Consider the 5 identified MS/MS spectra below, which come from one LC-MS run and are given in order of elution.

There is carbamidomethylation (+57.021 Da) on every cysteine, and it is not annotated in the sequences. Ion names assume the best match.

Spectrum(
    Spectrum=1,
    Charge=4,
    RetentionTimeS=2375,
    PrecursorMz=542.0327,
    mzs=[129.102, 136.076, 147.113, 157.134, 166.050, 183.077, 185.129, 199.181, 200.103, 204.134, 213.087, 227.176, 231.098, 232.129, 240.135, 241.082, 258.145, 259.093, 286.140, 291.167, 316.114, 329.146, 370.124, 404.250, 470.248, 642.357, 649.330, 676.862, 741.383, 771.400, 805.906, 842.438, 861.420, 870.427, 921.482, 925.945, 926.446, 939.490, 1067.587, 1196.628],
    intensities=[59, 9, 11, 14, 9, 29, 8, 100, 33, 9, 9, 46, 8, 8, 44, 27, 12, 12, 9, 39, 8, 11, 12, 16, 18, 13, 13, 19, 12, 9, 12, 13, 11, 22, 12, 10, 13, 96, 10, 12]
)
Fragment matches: 147.11: y1 +K | 204.13: y2 +G | 291.17: y3 +S | 404.25: y4 +L | 642.36: y6 +TH | 771.40: y7 +E | 842.44: y8 +A | 939.49: y9 +P | 470.25: y9(2+) | 1067.59: y10 +K | 1196.63: y11 +E | 676.86: y13(2+) +GV | 741.38: y14(2+) +E | 805.91: y15(2+) +E | 227.18: b2 +IL | 870.43: b8 | 129.10: y1-H2O | 921.48: y9-H2O | 861.42: y16-H2O(2+) | 925.95: y17-NH3(2+) | 199.18: a2 | 157.13: LA-CO internal | 185.13: LA internal | 200.10: AQ internal | 213.09: ET-H2O internal | 231.10: ET internal | 240.14: EK-H2O internal | 241.08: EE-H2O internal | 258.15: EK internal | 259.09: EE internal | 286.14: EGV internal | 316.11: EEG internal | 329.15: AQE internal | 649.33: PAETHL internal | 926.45: y17-NH3(2+) isotope
Peptide candidates:
1) ILAQEEEGVEKPAETHLSGK | 99%
Mods: none | Monoisotopic mass: 2164.1012 Da | From protein: DDRGK domain-containing protein 1 (DDRGK1, Q96HY6) | Species: Homo sapiens

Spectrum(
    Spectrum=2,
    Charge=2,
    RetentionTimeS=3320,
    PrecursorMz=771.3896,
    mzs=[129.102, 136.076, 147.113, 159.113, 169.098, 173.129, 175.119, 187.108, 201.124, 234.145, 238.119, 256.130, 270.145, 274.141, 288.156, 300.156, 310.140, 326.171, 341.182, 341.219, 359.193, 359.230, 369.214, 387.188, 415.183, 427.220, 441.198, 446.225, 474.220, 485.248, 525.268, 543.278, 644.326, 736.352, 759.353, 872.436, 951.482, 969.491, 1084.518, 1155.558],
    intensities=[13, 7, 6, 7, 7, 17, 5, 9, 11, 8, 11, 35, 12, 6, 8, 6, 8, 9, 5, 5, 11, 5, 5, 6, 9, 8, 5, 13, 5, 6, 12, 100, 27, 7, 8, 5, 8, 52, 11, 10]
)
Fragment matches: 147.11: y1 +K | 234.15: y2 +S | 446.23: y4 +PD | 543.28: y5 +P | 644.33: y6 +T | 759.35: y7 +D | 872.44: y8 +L | 969.49: y9 +P | 485.25: y9(2+) | 1084.52: y10 +D | 1155.56: y11 +A | 187.11: b2 +VS | 274.14: b3 +S | 129.10: y1-H2O | 525.27: y5-H2O | 951.48: y9-H2O | 169.10: b2-H2O | 256.13: b3-H2O | 369.21: b4-H2O | 159.11: a2 | 173.13: SL-CO internal | 201.12: SL internal | 270.15: SSL-H2O internal | 288.16: SSL internal | 300.16: LAD internal | 310.14: PPD internal | 326.17: DPL internal | 359.19: SSLA internal | 387.19: SLAD internal | 427.22: PLDT internal | 441.20: DPLD internal
Peptide candidates:
1) VSSLADPLDTPPDSK | 99%
Mods: none | Monoisotopic mass: 1540.7621 Da

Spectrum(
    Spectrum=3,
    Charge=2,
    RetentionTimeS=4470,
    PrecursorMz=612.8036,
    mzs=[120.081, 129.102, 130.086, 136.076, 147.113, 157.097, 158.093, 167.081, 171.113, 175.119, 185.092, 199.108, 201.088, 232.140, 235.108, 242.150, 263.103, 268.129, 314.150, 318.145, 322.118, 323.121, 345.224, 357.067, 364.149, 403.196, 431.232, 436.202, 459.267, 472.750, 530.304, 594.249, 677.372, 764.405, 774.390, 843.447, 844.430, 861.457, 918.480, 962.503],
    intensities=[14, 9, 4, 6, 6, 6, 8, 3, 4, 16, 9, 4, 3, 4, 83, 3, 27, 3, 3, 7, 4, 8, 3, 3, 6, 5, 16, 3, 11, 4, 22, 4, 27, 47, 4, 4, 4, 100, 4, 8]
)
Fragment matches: 175.12: y1 +R | 232.14: y2 +G | 345.22: y3 +L | 459.27: y4 +N | 530.30: y5 +A | 677.37: y6 +F | 764.41: y7 +S | 861.46: y8 +P | 431.23: y8(2+) | 962.50: y9 +T | 263.10: b2 +DF | 364.15: b3 +T | 158.09: y1-NH3 | 843.45: y8-H2O | 844.43: y8-NH3 | 472.75: y9-H2O(2+) | 235.11: a2 | 157.10: PS-CO internal | 167.08: PS-H2O internal | 171.11: LG internal | 185.09: PS internal | 199.11: TP internal | 403.20: PSFA internal | 120.08: imm(F)
Peptide candidates:
1) DFTPSFANLGR | 99%
Mods: none | Monoisotopic mass: 1223.5935 Da | From protein: Eukaryotic translation initiation factor 4 gamma 1 (EIF4G1, Q04637) | Species: Homo sapiens

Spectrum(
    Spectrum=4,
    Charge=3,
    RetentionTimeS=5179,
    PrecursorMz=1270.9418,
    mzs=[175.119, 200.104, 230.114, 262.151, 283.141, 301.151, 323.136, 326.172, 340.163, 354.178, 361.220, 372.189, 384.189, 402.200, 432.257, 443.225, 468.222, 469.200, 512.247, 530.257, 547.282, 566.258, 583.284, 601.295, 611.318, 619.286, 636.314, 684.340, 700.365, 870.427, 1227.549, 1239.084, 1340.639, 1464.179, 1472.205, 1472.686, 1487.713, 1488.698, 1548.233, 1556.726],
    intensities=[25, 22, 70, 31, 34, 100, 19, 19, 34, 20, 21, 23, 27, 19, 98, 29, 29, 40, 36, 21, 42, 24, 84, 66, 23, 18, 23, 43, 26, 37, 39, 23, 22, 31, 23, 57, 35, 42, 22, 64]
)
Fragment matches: 175.12: y1 +R | 262.15: y2 +S | 361.22: y3 +V | 432.26: y4 +A | 547.28: y5 +D | 684.34: y6 +H | 870.43: y7 +W | 1227.55: y10 +NNE | 1340.64: y11 +I | 1487.71: y12 +F | 230.11: b3 +SAA | 301.15: b4 +A | 402.20: b5 +T | 530.26: b6 +Q | 601.30: b7 +A | 700.37: b8 +V | 283.14: b4-H2O | 384.19: b5-H2O | 512.25: b6-H2O | 583.28: b7-H2O | 200.10: QA internal | 326.17: PEV internal | 340.16: PNQ internal | 354.18: QQP internal | 372.19: AATQ internal | 468.22: PNQQ internal | 636.31: PAPNQQ internal
Peptide candidates:
1) SAAATQAVPAPNQQPEVFCNQIFINNEWHDAVSR picked at isotope +1 | 85%
Mods: only the fixed ones | Monoisotopic mass: 3808.8016 Da | From protein: Aldehyde dehydrogenase, mitochondrial (ALDH2, P05091) | Species: Homo sapiens

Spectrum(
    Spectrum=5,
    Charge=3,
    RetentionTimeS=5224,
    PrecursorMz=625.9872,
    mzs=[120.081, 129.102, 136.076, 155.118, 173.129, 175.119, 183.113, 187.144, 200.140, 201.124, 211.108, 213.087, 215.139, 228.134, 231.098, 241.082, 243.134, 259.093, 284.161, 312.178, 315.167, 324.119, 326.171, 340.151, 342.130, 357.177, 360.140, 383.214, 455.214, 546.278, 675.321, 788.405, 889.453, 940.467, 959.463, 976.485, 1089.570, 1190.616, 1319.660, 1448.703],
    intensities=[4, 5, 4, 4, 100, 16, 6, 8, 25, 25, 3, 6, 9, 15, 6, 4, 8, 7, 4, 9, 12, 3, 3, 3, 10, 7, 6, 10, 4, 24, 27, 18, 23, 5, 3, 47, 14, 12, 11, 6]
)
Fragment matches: 175.12: y1 +R | 312.18: y2 +H | 383.21: y3 +A | 546.28: y4 +Y | 675.32: y5 +E | 788.41: y6 +L | 889.45: y7 +T | 976.49: y8 +S | 1089.57: y9 +L | 1190.62: y10 +T | 1319.66: y11 +E | 1448.70: y12 +E | 201.12: b2 +SL | 315.17: b3 +N | 959.46: y8-NH3 | 183.11: b2-H2O | 173.13: a2 | 187.14: TL-CO internal | 200.14: LN-CO internal | 213.09: ET-H2O internal | 215.14: TL internal | 228.13: LN internal | 231.10: ET internal | 241.08: EE-H2O internal | 243.13: LE internal | 259.09: EE internal | 342.13: EET-H2O internal | 357.18: NLE internal | 360.14: EET internal | 136.08: imm(Y)
Peptide candidates:
1) SLNLEETLSTLEYAHR | 99%
Mods: none | Monoisotopic mass: 1874.9374 Da | From protein: Kinesin-like protein KIF11 (KIF11, P52732) | Species: Homo sapiens

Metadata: Material from Homo sapiens was analysed. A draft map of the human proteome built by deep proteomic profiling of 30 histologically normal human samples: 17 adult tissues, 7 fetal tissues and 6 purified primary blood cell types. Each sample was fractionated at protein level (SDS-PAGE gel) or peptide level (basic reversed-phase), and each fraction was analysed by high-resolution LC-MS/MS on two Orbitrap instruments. Sample details: clinical group: histologically normal; time: fetal; material: liver; extract: basic reversed-phase peptide fractionation; method: basic reversed-phase fractionation, LTQ Orbitrap Elite; fraction: 21. The spectra were recorded with HCD fragmentation.